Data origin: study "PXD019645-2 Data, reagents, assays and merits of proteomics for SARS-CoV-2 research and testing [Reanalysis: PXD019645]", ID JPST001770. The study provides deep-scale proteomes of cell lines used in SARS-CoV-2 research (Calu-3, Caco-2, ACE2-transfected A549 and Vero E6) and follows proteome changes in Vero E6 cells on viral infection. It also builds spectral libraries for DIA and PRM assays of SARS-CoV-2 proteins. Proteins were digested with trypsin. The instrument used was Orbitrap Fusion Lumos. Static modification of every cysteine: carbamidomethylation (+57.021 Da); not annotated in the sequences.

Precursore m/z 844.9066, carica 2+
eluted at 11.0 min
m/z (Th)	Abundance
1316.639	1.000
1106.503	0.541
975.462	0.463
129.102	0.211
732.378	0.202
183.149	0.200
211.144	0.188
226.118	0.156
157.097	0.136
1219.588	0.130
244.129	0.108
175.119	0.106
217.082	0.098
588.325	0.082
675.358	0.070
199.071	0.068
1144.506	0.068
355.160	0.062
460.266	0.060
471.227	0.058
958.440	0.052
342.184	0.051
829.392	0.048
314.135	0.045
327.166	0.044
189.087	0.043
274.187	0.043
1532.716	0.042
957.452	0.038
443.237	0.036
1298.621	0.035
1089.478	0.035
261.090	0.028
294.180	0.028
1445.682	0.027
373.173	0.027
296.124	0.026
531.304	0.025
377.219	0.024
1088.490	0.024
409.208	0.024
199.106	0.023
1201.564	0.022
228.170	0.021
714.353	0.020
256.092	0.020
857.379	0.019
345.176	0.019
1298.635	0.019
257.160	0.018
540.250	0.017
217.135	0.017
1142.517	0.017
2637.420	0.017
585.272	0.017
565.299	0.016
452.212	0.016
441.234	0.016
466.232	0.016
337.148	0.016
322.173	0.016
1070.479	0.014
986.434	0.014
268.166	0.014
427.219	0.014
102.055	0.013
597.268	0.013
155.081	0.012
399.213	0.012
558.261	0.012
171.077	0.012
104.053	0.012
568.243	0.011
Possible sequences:
* GVSEPLMENGSGAWVR (near certain)
Modifications: none
Molecular formula: C72H113N21O24S
Precursor mass error: -0.1 ppm
Backbone bonds with an ion: 13 of 15
Residues the ladder does not order: G1-V2, E8-N9
Peak identities: Imm-E at 102.055 | Imm-M at 104.053 | a2+ at 129.102 | b2+ at 157.097 | y1+ at 175.119 | int PL-CO at 183.149 | int SE-CO at 189.087 | int SE-H2O at 199.071 | int PL at 211.144 | int SE at 217.082 | b3-H2O+ at 226.118 | b3+ at 244.129 | y2-NH3+ at 257.160 | int ME at 261.090 | y2+ at 274.187 | int SEP-H2O at 296.124 | int SEP at 314.135 | int PLM at 342.184 | a4+ at 345.176 | b4-H2O+ at 355.160 | b4+ at 373.173 | int SEPL at 427.219 | y3-NH3+ at 443.237 | b5-H2O+ at 452.212 | y3+ at 460.266 | int EPLM at 471.227 | y4+ at 531.304 | b6-H2O+ at 565.299 | int PLMEN at 585.272 | y5+ at 588.325 | y6+ at 675.358 | b7+ at 714.353 | y7+ at 732.378 | y8-NH3+ at 829.392 | y9-NH3+ at 958.440 | y9+ at 975.462 | y10-H2O+ at 1088.490 | y10-NH3+ at 1089.478 | y10+ at 1106.503 | y11+ at 1219.588 | y12-H2O+ at 1298.635 | y12+ at 1316.639 | y13+ at 1445.682 | y14+ at 1532.716